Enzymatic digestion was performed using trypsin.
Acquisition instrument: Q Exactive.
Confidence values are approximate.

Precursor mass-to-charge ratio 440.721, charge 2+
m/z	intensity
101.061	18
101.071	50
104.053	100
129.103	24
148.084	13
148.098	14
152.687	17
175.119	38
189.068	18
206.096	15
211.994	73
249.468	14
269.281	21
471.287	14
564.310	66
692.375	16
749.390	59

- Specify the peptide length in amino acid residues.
  7 amino acid residues.

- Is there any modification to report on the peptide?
  No reportable modification.

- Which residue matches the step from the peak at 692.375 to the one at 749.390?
  It works out to 57.015, which fits glycine (G) (residue mass 57.021).

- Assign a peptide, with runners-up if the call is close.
  MGQFIER
Confidence: 99%
Close rivals: -

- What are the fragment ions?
  101.071	immonium Q
104.053	immonium M
175.119	y1
189.068	b2
564.310	y4
692.375	y5
749.390	y6

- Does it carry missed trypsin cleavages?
  Zero missed sites.